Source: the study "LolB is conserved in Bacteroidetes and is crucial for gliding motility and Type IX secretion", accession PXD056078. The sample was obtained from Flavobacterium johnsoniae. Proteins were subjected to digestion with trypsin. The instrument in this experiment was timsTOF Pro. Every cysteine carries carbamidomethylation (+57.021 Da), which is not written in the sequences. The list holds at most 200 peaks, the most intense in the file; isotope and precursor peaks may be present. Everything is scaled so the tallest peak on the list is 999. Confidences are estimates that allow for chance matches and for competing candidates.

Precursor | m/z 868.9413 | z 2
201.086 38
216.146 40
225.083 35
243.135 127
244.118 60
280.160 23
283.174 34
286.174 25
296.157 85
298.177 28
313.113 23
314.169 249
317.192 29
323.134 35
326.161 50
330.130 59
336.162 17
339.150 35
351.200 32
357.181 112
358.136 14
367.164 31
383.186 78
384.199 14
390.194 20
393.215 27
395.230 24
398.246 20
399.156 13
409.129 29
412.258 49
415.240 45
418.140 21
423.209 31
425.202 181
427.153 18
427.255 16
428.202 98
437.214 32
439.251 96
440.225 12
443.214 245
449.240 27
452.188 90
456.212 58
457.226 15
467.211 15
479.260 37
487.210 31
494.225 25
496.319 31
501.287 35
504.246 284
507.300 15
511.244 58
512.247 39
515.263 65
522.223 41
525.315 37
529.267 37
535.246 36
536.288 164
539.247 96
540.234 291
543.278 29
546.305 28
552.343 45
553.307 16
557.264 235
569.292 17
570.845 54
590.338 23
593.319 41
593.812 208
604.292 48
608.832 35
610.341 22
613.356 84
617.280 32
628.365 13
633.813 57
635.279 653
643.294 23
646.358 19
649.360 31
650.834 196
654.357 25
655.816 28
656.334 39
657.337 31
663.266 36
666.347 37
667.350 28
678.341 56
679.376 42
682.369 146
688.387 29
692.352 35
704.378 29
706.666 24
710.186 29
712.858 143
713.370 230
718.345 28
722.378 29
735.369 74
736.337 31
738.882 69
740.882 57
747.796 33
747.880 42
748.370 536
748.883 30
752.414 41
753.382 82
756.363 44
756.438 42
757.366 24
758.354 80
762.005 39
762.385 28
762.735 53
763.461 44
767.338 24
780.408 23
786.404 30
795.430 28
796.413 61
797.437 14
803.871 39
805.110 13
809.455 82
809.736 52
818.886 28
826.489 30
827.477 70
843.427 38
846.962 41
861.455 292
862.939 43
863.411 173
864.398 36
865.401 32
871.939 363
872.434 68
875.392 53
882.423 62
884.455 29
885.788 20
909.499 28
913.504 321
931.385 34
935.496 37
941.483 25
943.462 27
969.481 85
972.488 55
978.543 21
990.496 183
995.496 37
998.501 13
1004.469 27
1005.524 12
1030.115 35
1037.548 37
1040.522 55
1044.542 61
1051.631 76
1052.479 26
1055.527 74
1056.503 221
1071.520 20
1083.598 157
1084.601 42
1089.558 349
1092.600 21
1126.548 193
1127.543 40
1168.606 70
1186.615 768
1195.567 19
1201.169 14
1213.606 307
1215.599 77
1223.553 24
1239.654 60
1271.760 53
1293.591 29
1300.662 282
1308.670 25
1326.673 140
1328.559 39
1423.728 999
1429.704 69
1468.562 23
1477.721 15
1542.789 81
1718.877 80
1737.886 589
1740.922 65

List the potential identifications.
{"EIAPLSAGDSFLVFDR": "98%"}

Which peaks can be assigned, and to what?
243.135 → b2
286.174 → a3
296.157 → b3-H2O
298.177 → int. PLS
314.169 → b3
393.215 → b4-H2O
437.214 → y3
507.300 → int. FLVF
536.288 → y4
593.319 → b6-H2O
649.360 → y5
682.369 → b7
738.882 → y14-H2O^2+
747.880 → y14^2+
795.430 → y15-H2O^2+
998.501 → y8
1055.527 → y9
1126.548 → y10
1127.543 → y10 isotope
1195.567 → y11-H2O
1213.606 → y11
1300.662 → b13
1308.670 → y12-H2O
1326.673 → y12
1423.728 → y13
1477.721 → y14-NH3

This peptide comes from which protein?
Transcriptional regulator, AraC family (SAMN05444388_102530, A0A1M5JGZ3), residues 43 to 58 (shared; other genes: 1).

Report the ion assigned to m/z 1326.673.
m/z 1326.673, ion y12, the last 12 residues (LSAGDSFLVFDR), charge 1+.